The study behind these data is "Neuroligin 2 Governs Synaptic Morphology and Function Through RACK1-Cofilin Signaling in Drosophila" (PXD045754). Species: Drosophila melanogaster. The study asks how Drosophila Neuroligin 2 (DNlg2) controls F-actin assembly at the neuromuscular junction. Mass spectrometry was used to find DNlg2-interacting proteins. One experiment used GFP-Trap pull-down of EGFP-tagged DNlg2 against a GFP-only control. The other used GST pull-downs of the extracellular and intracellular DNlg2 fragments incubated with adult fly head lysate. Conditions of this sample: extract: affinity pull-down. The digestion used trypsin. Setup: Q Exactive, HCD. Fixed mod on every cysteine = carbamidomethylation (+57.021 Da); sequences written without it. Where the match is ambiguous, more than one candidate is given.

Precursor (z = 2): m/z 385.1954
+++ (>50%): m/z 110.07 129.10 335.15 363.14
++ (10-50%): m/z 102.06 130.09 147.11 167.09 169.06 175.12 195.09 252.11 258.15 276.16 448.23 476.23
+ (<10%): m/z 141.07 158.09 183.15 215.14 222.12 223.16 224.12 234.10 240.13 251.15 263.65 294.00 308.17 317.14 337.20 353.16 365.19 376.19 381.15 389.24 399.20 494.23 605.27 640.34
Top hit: EGGHIEK
Confidence: confident, 99%
Lower-ranked matches: none found
Mods: none; Molecular formula: C32H52N10O12; Precursor mass error: -0.5 ppm; Cleavages seen: 5 of 6; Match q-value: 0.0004; Species: Drosophila melanogaster; Observed mass: 768.376 Da
Peak assignments:
| m/z | ion |
|---|---|
| 147.11 | y1 |
| 276.16 | y2 |
| 389.24 | y3 |
| 263.65 | y4++ |
| 640.34 | y6 |
| 381.15 | b4 |
| 494.23 | b5 |
| 129.10 | y1-H2O |
| 130.09 | y1-NH3 |
| 258.15 | y2-H2O |
| 169.06 | b2-H2O |
| 363.14 | b4-H2O |
| 476.23 | b5-H2O |
| 605.27 | b6-H2O |
| 102.06 | a1 |
| 353.16 | a4 |
| 376.19 | p-H2O++ |
| 167.09 | int(GH-CO) |
| 195.09 | int(GH) |
| 223.16 | int(HI-CO) |
| 251.15 | int(HI) |
| 252.11 | int(GGH) |
| 308.17 | int(GHI) |
| 365.19 | int(GGHI) |
| 110.07 | imm(H) |